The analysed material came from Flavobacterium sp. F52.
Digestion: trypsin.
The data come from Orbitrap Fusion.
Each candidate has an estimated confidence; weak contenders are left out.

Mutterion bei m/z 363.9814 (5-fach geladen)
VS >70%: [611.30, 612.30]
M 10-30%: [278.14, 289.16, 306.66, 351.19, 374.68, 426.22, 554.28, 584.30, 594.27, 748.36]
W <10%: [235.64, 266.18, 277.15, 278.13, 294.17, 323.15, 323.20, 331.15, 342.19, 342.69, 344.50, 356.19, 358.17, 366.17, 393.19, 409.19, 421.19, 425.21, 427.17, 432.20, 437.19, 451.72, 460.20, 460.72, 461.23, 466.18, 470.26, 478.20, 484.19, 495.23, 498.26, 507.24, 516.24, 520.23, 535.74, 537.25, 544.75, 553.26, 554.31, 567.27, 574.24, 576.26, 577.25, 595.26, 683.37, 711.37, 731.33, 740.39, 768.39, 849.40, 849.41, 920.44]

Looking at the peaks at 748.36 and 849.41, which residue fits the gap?
Spacing 101.05 -> threonine (T), residue mass 101.05.

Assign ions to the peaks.
b6+ (612.30); y5+ (611.30); y6++ (374.68); y5-NH3+ (594.27); y6+ (748.36); b3+ (351.19); a6+ (584.30); y4+ (554.28); y3+ (426.22); b6++ (306.66); b5++ (278.14); y2+ (289.16); y9-NH3++ (516.24); y3-NH3+ (409.19); y7++ (425.21); y4-NH3+ (537.25); y10-NH3++ (544.75); y8++ (460.72); b2+ (294.17); a7+ (683.37); y7+ (849.41); y6-NH3+ (731.33); y10++ (553.26); b6-NH3+ (595.26); b8+ (768.39); a8+ (740.39); a2+ (266.18); b7++ (356.19); a4+ (470.26); b7+ (711.37); int(GQHN) (437.19); a3+ (323.20); int(HGQ) (323.15); y6-NH3++ (366.17); b4+ (498.26); y8-H2O++ (451.72); y8+ (920.44)

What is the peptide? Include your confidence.
1. RHGFGGVGQATHGQHNR | 99%

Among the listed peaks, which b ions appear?
b2, b3, b4, b5, b6, b7 and b8.